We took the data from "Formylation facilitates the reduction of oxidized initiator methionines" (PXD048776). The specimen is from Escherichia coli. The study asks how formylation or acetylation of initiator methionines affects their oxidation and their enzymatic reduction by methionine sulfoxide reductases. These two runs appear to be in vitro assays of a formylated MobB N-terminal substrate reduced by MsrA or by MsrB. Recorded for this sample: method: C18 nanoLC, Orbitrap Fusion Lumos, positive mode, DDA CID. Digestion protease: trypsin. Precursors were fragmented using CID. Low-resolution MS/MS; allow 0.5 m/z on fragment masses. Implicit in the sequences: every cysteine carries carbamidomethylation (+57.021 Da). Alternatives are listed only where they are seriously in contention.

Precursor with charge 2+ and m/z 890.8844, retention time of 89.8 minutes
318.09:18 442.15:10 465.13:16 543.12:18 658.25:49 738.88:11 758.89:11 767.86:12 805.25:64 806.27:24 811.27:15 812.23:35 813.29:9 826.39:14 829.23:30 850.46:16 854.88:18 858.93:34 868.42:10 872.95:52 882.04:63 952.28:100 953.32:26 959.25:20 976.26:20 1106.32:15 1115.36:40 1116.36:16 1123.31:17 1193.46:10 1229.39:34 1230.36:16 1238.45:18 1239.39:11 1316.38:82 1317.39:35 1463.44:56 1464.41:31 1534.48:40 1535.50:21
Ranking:
1. M[+15.9949]VAFSNYFFDTTQGH 99%
Formula: C81H109N19O25S | Precursor mass error: -1.1 ppm | Explained intensity: 85% | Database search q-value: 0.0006 | Species: Escherichia coli | Observed mass: 1779.754 Da | Residues the ladder does not order: M1-V2, T12-H15
Ions assigned: y4 (442.15) | y5 (543.12) | y6 (658.25) | y7 (805.25) | y8 (952.28) | y9 (1115.36) | y10 (1229.39) | y11 (1316.38) | y12 (1463.44) | y13 (1534.48) | y13^2+ (767.86) | b3 (318.09) | b4 (465.13) | b7 (829.23) | b8 (976.26) | b9 (1123.31) | b10 (1238.45) | y13-H2O^2+ (758.89) | b7-H2O (811.27) | b7-NH3 (812.23) | b8-NH3 (959.25) | b9-NH3 (1106.32) | precursor-H2O^2+ (882.04) | y7 M+1 (806.27) | b7-NH3 M+1 (813.29) | y8 M+1 (953.32) | y9 M+1 (1116.36) | y10 M+1 (1230.36) | b10 M+1 (1239.39) | y11 M+1 (1317.39) | y12 M+1 (1464.41) | y13 M+1 (1535.50)